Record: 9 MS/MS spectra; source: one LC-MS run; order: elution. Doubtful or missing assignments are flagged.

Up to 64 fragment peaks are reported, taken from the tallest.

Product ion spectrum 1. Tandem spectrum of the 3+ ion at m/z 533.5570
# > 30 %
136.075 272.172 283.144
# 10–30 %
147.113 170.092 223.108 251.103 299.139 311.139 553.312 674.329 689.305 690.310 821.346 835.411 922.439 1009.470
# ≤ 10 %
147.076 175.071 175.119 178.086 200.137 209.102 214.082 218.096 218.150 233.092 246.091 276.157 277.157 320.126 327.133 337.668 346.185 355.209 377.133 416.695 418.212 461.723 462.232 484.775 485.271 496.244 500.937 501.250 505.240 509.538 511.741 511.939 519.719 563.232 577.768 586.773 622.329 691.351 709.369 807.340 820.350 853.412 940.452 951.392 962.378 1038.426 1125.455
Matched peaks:
147.113	y1 +K
218.150	y2 +A
355.209	y3 +H
553.312	y5 +PT
277.157	y5²⁺
807.340	y7 +SS(+79.97)
951.392	y9 +GS
1038.426	y10 +S
519.719	y10²⁺
1125.455	y11 +S
563.232	y11²⁺
311.139	b2 +FY
200.137	y2-H2O
622.329	y6-H3PO4
709.369	y7-H3PO4
853.412	y9-H3PO4
940.452	y10-H3PO4
283.144	a2
147.076	internal-SS-CO
175.071	internal-SS
209.102	internal-HA
223.108	internal-YS-CO
233.092	internal-YS-H2O
251.103	internal-YS
299.139	internal-YY-CO
327.133	internal-YY
136.075	immonium Y
Shortlist:
1. FYYSSGSSS(+79.97)PTHAK [probable]
2. FYYSSGSS(+79.97)SPTHAK [outside chance]
Monoisotopic mass: 1597.6450 Da
Protein's organism: Mus musculus

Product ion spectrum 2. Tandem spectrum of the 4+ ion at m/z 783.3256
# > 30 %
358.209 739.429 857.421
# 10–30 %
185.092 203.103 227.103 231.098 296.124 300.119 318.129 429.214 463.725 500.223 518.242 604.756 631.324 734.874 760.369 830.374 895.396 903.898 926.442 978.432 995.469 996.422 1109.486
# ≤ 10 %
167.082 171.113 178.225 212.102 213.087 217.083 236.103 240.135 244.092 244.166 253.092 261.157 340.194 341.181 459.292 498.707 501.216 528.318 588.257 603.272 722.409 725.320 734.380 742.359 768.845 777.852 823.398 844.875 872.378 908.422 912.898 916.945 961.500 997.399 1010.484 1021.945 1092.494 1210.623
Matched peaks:
261.157	y2 +NK
358.209	y3 +P
518.242	y4 +C(+57.02)
631.324	y5 +I
760.369	y6 +E
857.421	y7 +P
429.214	y7²⁺
604.756	y10²⁺ +PSS(+79.97)
498.707	b10²⁺
1109.486	b11 +I
777.852	b15²⁺
341.181	y3-NH3
501.216	y4-NH3
742.359	y6-H2O
926.442	y8-H3PO4
463.725	y8-H3PO4²⁺
296.124	b3-H2O
768.845	b15-H2O²⁺
912.898	b18-H3PO4²⁺
171.113	a2
300.119	internal-SET-H2O
318.129	internal-SET
500.223	internal-PEIC(+57.02)
Shortlist:
1. TPDGGHSSQEIKSETSS(+79.97)NPSS(+79.97)PEIC(+57.02)PNK [outside chance]
2. TPDGGHSSQEIKSETS(+79.97)SNPSS(+79.97)PEIC(+57.02)PNK [outside chance]
3. TPDGGHSSQEIKS(+79.97)ETSSNPSS(+79.97)PEIC(+57.02)PNK [outside chance]
4. TPDGGHSSQEIKSET(+79.97)SSNPSS(+79.97)PEIC(+57.02)PNK [outside chance]
Protein's organism: Mus musculus

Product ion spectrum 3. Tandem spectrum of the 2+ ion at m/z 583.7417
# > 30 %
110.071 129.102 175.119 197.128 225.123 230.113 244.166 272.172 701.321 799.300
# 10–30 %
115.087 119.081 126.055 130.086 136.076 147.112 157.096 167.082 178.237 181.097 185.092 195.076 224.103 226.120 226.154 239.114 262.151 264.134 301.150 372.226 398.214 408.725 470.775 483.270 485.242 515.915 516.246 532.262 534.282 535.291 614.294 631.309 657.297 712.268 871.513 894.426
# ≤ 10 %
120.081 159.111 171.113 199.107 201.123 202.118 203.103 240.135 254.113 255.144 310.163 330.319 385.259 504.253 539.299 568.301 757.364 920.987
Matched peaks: none
Shortlist: unidentified

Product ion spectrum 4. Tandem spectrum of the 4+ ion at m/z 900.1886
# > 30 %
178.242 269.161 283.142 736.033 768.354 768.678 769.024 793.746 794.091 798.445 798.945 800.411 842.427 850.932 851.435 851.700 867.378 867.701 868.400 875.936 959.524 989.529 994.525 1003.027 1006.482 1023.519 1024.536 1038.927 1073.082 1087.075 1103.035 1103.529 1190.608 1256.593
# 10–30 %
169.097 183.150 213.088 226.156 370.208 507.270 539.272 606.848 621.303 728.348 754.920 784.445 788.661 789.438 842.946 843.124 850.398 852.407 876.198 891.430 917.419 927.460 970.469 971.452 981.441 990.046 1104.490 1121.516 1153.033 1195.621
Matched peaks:
269.161	y2 +HI
507.270	y4 +HT
1121.516	y10
370.208	b4
606.848	b12²⁺
754.920	b15²⁺ +PAQ
798.445	b16²⁺ +S
959.524	b19²⁺ +PPQ
1003.027	b20²⁺ +S
1087.075	b22²⁺ +PA
1023.519	y10-H3PO4
789.438	b16-H2O²⁺
994.525	b20-NH3²⁺
798.945	b16²⁺ M+1
Shortlist:
1. AQGIRPRPPPAAPAQSPPQSPAHS(+79.97)PPGS(+79.97)PVHTHI [favoured]
2. AQGIRPRPPPAAPAQSPPQS(+79.97)PAHSPPGS(+79.97)PVHTHI [outside chance]
Protein's organism: Mus musculus

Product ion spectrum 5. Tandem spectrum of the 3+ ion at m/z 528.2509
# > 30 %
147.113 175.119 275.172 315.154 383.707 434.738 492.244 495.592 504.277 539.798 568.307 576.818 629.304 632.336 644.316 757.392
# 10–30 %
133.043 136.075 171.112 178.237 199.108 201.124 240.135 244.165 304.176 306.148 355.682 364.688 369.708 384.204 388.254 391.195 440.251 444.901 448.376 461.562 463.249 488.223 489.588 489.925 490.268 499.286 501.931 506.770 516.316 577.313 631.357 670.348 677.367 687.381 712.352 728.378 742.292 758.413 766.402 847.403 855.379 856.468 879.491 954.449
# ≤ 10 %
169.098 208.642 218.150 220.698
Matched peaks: none
Shortlist: no peptide assigned

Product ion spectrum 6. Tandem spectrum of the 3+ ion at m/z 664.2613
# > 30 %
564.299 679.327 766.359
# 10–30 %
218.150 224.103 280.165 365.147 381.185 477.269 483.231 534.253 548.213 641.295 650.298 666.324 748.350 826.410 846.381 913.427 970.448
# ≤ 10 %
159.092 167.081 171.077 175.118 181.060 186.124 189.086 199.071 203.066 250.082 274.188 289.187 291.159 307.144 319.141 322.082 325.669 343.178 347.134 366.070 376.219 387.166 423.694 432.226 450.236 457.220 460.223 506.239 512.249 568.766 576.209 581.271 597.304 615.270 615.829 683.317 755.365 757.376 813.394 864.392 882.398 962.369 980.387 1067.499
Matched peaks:
218.150	y2 +AK
289.187	y3 +A
376.219	y4 +S
477.269	y5 +T
564.299	y6 +S
679.327	y7 +D
766.359	y8 +S
913.427	y9 +F
457.220	y9²⁺
970.448	y10 +G
1067.499	y11 +P
534.253	y11²⁺
748.350	y8-H2O
568.766	y12-H3PO4²⁺
650.298	y13-H3PO4²⁺
755.365	y15-H3PO4²⁺
199.071	b2-H2O
366.070	b3-H2O
576.209	b5-H2O
980.387	b9-H3PO4
189.086	a2
203.066	internal-SD
322.082	internal-S(+79.97)PG
Shortlist:
1. ESS(+79.97)PLYS(+79.97)PGFSDSTSAAK [favoured]
2. ES(+79.97)SPLYS(+79.97)PGFSDSTSAAK [outside chance]
Protein's organism: Mus musculus

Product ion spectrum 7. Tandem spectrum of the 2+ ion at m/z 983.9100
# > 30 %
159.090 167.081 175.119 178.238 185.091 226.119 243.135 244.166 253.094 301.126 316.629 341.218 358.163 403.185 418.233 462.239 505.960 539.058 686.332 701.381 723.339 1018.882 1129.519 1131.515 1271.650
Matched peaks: none
Shortlist: no reliable match

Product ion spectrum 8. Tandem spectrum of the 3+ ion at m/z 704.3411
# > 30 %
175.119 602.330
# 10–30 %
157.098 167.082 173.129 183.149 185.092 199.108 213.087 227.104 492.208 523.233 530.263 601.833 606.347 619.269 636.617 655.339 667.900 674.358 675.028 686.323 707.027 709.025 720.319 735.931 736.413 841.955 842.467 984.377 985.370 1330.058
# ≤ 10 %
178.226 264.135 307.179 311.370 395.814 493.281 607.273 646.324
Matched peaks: none
Shortlist: none found

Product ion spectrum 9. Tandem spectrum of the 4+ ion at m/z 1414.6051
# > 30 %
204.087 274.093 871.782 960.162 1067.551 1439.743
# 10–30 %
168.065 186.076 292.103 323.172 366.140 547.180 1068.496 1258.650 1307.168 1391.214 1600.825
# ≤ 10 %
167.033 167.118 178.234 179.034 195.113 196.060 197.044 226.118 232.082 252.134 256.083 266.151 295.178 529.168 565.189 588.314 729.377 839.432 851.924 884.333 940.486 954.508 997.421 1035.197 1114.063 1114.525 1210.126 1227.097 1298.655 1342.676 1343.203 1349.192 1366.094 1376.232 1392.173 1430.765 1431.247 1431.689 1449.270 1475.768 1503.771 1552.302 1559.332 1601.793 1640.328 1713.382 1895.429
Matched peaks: none
Shortlist: none found

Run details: The sample was prepared from Mus musculus. Sample details: strain: C57; material: sensorimotor cortex homogenate; treatment: monomeric alpha-synuclein (control); time: 3 months post-injection; extract: phosphopeptide enrichment (PolyMAC). Digestion: trypsin. MS2 spectra: HCD, acquired on Orbitrap Fusion Lumos.